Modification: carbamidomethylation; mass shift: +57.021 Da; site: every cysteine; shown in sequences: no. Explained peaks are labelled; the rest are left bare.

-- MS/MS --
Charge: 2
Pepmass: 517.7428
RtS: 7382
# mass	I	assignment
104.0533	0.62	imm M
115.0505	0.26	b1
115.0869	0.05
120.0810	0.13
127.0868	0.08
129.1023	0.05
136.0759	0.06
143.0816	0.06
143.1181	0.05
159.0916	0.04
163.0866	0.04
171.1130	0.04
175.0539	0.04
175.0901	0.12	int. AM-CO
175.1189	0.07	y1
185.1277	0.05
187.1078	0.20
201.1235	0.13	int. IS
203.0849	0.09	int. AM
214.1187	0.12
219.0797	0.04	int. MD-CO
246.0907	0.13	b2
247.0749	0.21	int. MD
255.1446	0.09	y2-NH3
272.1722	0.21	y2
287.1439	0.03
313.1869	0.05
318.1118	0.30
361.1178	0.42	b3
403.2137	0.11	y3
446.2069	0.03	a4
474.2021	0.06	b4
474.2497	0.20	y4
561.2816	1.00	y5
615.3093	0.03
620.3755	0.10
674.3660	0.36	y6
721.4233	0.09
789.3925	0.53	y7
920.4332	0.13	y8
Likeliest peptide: [+43.0058]-AMDISAMPR
Match confidence: 0.99
Modifications: carbamylation on the N-terminus
Elemental formula: C41H71N13O14S2
Theoretical neutral mass: 1033.4685 Da
Precursor mass error: +2.5 ppm
Protein: Centrosomal protein of 170 kDa (CEP170, Q5SW79)
Residues: 164-172
Species: Homo sapiens
Observed mass: 1033.471 Da
Stretches of unproven order: none

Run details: The specimen is from Homo sapiens. The sample: material: cells; strain: 143B.TK- and its rho0 derivative (mixed); method: SILAC labelling, Q Exactive; silac mix: rho0 cells versus parental 143B.TK- cells. The protease here was trypsin. Peptide fragmentation: HCD.